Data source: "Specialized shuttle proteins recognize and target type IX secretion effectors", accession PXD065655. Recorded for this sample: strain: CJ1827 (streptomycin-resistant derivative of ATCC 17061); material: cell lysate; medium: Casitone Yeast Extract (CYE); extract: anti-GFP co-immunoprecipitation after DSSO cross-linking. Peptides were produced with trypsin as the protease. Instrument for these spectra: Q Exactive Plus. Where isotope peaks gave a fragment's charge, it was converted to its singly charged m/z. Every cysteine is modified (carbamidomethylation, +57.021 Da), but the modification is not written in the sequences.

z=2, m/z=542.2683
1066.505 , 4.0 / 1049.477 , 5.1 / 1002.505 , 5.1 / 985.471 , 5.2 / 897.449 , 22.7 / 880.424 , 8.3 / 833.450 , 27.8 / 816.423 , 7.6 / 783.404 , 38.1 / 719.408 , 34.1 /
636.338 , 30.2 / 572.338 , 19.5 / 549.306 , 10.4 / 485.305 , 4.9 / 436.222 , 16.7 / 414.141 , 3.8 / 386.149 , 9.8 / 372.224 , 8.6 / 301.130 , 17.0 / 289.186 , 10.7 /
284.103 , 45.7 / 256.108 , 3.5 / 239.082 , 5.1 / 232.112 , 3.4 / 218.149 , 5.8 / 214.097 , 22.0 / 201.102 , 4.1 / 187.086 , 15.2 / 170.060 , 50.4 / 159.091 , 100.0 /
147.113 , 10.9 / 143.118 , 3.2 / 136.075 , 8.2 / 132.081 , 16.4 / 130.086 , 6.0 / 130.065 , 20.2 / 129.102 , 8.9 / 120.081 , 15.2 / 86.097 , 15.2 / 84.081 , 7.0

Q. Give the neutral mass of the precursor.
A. It is 1082.522 Da, since (m/z − 1.00728) × 2 gives that value.

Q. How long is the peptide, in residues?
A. It contains 9 residues.

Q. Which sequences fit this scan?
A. WNFSLM[+15.9949]AAK (confidence 99%)

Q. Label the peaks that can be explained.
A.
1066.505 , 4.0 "?" / 1049.477 , 5.1 "?" / 1002.505 , 5.1 "?" / 985.471 , 5.2 "?" / 897.449 , 22.7 "y8" / 880.424 , 8.3 "y8-NH3" / 833.450 , 27.8 "y8-CH4SO" / 816.423 , 7.6 "?" / 783.404 , 38.1 "y7" / 719.408 , 34.1 "y7-CH4SO" /
636.338 , 30.2 "y6" / 572.338 , 19.5 "y6-CH4SO" / 549.306 , 10.4 "y5" / 485.305 , 4.9 "y5-CH4SO" / 436.222 , 16.7 "y4" / 414.141 , 3.8 "?" / 386.149 , 9.8 "?" / 372.224 , 8.6 "y4-CH4SO" / 301.130 , 17.0 "b2" / 289.186 , 10.7 "y3" /
284.103 , 45.7 "b2-NH3" / 256.108 , 3.5 "?" / 239.082 , 5.1 "?" / 232.112 , 3.4 "?" / 218.149 , 5.8 "y2" / 214.097 , 22.0 "?" / 201.102 , 4.1 "?" / 187.086 , 15.2 "?" / 170.060 , 50.4 "?" / 159.091 , 100.0 "immonium W" /
147.113 , 10.9 "y1" / 143.118 , 3.2 "?" / 136.075 , 8.2 "?" / 132.081 , 16.4 "?" / 130.086 , 6.0 "y1-NH3" / 130.065 , 20.2 "?" / 129.102 , 8.9 "y1-H2O" / 120.081 , 15.2 "immonium F" / 86.097 , 15.2 "immonium L/I" / 84.081 , 7.0 "immonium K-NH3"

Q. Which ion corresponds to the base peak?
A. m/z: 159.091 | Ion: immonium W | Description: the immonium ion of tryptophan

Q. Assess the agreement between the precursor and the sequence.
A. The computed m/z is 542.2682; the error is therefore +0.1 ppm.

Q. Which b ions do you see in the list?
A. b2.

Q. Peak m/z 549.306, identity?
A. The ion observed at m/z 549.306 is y5. It represents the last 5 residues (LMAAK), charge 1+.